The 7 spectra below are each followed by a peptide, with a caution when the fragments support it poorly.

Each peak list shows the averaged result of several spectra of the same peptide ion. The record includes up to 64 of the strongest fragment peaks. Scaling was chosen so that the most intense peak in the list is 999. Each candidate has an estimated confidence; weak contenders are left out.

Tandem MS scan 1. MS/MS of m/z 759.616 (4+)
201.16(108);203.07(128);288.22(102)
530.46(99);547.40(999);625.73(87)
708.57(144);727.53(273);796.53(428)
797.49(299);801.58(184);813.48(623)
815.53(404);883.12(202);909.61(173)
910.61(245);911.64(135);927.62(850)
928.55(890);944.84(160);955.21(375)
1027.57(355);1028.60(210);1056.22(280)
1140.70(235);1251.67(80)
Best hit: KLEELNSIMAGSYESDQLVDHEPFQR, fairly confident
PTMs: none
Chemical formula: C131H203N35O46S
Bond coverage: 7 of 25
Order not shown by the fragments: K1-N6, S7-I8, M9-Q17, H21-E22, P23-R26
Assigned peaks:
mz,ion
547.40,y4
813.48,y6
928.55,y7
1027.57,y8
1140.70,y9
727.53,b6
927.62,b8
1251.67,y10-NH3
796.53,b7-H2O
909.61,b8-H2O
910.61,b8-NH3 or y7-H2O
1028.60,y8 M+1

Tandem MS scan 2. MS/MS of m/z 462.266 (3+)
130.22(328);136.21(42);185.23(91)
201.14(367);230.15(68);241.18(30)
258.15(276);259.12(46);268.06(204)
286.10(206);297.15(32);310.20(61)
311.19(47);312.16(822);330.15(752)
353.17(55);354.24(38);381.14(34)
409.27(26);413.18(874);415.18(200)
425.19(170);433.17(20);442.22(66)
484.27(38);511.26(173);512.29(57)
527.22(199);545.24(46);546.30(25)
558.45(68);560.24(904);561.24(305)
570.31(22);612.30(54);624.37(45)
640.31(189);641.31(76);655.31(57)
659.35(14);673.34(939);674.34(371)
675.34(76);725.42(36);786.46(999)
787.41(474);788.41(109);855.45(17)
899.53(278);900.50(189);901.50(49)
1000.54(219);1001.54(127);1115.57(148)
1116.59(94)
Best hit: GVLDTLLIFHEK, confident
PTMs: none
Chemical formula: C65H105N15O18
Bond coverage: 7 of 11
Order not shown by the fragments: G1-L3, H10-K12
Assigned peaks:
mz,ion
413.18,y3
560.24,y4
673.34,y5
786.46,y6
899.53,y7
1000.54,y8
1115.57,y9
558.45,y9++
258.15,y2-H2O
561.24,y4 M+1
674.34,y5 M+1
787.41,y6 M+1
900.50,y7 M+1
1001.54,y8 M+1
1116.59,y9 M+1

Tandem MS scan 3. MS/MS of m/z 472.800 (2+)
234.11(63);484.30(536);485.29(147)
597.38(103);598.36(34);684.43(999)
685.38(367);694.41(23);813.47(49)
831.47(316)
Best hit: IFSLPVLR, confident
PTMs: none
Chemical formula: C46H77N11O10
Bond coverage: 4 of 7
Order not shown by the fragments: P5-R8
Assigned peaks:
mz,ion
484.30,y4
597.38,y5
684.43,y6
831.47,y7
813.47,y7-H2O
485.29,y4 M+1
598.36,y5 M+1
685.38,y6 M+1

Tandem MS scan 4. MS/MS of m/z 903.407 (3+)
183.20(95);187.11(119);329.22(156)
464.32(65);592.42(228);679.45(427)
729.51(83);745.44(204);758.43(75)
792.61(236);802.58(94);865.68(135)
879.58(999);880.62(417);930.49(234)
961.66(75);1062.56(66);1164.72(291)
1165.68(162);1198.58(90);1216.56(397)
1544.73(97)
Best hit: HNSGYWGQN[+0.9840]GNPC[+57.0215]AWVSLSAFAAGR, leaning / HNSGYWGQNGN[+0.9840]PC[+57.0215]AWVSLSAFAAGR, doubtful
Assigned peaks (first sequence):
mz,ion
592.42,y6
679.45,y7
792.61,y8
879.58,y9
1164.72,y11
745.44,b6
802.58,b7
930.49,b8
1216.56,b11
1544.73,b14
865.68,b15++
961.66,y10-NH3
1198.58,b11-H2O
880.62,y9 M+1
1165.68,y11 M+1

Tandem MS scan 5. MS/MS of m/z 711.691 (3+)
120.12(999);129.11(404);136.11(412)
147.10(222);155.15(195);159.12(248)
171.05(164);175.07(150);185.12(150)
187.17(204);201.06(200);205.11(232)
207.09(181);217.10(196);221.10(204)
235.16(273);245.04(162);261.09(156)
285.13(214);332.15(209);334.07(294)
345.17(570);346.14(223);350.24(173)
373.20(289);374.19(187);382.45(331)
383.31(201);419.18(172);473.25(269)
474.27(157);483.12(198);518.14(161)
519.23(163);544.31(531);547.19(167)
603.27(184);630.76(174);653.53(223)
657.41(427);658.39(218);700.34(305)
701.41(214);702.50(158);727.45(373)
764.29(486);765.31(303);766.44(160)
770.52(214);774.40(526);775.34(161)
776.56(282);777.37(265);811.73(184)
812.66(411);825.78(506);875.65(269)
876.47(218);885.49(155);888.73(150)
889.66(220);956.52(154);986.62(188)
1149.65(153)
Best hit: FSM[+15.9949]TPFQ[+0.9840]QYTDLLAKPTK, tentative / FSM[+15.9949]TPFQQ[+0.9840]YTDLLAKPTK, tentative
Assigned peaks (first sequence):
mz,ion
147.10,y1
345.17,y3
473.25,y4
544.31,y5
657.41,y6
770.52,y7
885.49,y8
986.62,y9
1149.65,y10
825.78,y14++
235.16,b2
483.12,b4
727.45,b6
129.11,y1-H2O
217.10,b2-H2O
207.09,a2
120.12,immonium F
136.11,immonium Y
658.39,y6 M+1

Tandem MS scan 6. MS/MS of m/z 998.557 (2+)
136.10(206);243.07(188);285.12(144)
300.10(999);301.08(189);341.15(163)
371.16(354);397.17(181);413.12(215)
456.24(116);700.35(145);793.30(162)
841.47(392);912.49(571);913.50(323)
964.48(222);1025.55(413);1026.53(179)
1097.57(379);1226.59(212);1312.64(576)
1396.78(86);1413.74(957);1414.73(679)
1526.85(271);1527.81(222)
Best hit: GLVEAITSEALAAARPGELK, fairly confident
PTMs: none
Chemical formula: C87H150N24O29
Bond coverage: 7 of 19
Order not shown by the fragments: G1-A5, S8-A10, A14-K20
Assigned peaks:
mz,ion
841.47,y8
912.49,y9
1025.55,y10
1312.64,y13
1413.74,y14
1526.85,y15
1226.59,b13
243.07,y2-NH3
1396.78,y14-NH3
371.16,a4 or y3-H2O
913.50,y9 M+1
1026.53,y10 M+1
1414.73,y14 M+1
1527.81,y15 M+1

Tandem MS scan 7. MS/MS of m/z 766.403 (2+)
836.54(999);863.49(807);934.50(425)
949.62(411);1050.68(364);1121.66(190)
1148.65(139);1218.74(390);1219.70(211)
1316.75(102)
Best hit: KSPATIAPAAGS[+79.9663]PRK, fairly confident
PTMs: phosphorylation on S12
Chemical formula: C63H111N20O22P
Bond coverage: 5 of 14
Order not shown by the fragments: K1-S2, T5-I6, P8-K15
Assigned peaks:
mz,ion
863.49,y8
934.50,y9
1148.65,y11
1219.70,y12
1316.75,y13
836.54,y9-H3PO4
949.62,y10-H3PO4
1050.68,y11-H3PO4
1121.66,y12-H3PO4
1218.74,y13-H3PO4

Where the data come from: Taxon: Zea mays. The experiment used HCD for fragmentation. Expect fragment mass errors of up to 0.5 m/z.